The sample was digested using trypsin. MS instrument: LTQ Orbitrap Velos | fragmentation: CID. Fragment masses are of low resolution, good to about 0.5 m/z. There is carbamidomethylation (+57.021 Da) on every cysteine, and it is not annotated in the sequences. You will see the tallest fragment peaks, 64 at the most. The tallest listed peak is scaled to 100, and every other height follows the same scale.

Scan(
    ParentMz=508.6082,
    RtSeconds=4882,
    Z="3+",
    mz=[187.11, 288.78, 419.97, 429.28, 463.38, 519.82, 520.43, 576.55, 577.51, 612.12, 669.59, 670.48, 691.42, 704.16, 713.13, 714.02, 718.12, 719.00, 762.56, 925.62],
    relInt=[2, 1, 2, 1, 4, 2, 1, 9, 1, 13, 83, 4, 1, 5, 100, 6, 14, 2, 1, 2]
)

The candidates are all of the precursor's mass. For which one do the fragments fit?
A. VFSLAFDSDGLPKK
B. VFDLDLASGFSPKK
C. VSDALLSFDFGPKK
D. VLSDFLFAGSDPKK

C, i.e. VSDALLSFDFGPKK. Matched ions (b and y): 2 for A, 2 for B, 12 for C and 2 for D.

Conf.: 99%
Annotation: y13++ at 713.13; y12++ at 669.59; y11++ at 612.12; y10++ at 576.55; y8++ at 463.38; y9++ at 519.82; b2 at 187.11; y4 at 429.28; y6 at 691.42